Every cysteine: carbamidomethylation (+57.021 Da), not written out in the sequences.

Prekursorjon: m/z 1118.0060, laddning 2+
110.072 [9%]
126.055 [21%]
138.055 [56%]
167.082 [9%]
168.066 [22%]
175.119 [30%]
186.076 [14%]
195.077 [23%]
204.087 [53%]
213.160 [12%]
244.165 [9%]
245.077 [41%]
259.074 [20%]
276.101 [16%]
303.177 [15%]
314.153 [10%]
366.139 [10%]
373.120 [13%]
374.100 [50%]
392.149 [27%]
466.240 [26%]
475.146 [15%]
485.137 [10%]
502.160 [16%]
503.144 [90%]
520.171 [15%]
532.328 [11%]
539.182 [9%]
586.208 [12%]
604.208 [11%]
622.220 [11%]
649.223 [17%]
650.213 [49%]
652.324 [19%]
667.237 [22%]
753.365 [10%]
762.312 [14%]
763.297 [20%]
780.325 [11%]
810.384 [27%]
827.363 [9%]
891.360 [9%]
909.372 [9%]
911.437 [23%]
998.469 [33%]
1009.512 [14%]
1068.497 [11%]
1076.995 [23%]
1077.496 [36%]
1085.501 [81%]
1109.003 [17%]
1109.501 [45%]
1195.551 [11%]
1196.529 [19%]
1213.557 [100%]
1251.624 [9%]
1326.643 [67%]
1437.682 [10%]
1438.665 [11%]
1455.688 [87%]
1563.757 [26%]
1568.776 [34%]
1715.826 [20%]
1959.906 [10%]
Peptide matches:
1. QM(ox)DEFIEIQSSTGTWYQR - 99%
Modifications: oxidation on M2
Molecular formula: C97H143N25O34S
Calculated mass: 2233.9950 Da
Mass error: +1.1 ppm
Share of listed intensity explained: 70%
Bonds covered: 15 of 17
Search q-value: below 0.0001
Protein match: Synaptic vesicle glycoprotein 2B (Sv2b, Q8BG39)
Organism: Mus musculus
Precursor neutral mass: 2233.997 Da
Assigned peaks: 1213.557: y10, 503.144: b4-NH3, 1455.688: y12, 1085.501: y9, 1326.643: y11, 374.100: b3-NH3, 650.213: b5-NH3, 1109.501: parent-NH3²⁺, 245.077: internal DE, 1568.776: y13, 998.469: y8, 175.119: y1, 810.384: y6, 466.240: y3, 911.437: y7, 667.237: b5, 1715.826: y14, 763.297: b6-NH3, 259.074: b2-NH3, 1196.529: y10-NH3, 652.324: y4, 1109.003: parent-H2O²⁺, 649.223: b5-H2O, 502.160: b4-H2O, 276.101: b2, 303.177: y2, 520.171: b4, 762.312: b6-H2O, 373.120: b3-H2O, 780.325: b6, 1438.665: y12-NH3, 1195.551: y10-H2O, 753.365: y5, 1437.682: y12-H2O, 1959.906: y16, 891.360: b7-H2O, 539.182: internal M(ox)DEF, 909.372: b7

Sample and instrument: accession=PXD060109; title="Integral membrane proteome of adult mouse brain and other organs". Sample origin: Mus musculus. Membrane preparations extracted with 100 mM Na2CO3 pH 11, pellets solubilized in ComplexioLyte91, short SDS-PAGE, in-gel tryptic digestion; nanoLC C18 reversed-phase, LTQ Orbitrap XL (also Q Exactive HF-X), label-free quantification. Conditions of this sample: genotype: wild type; material: forebrain; extract: integral membrane fraction (carbonate-extracted); time: adult. Proteins were subjected to digestion with trypsin.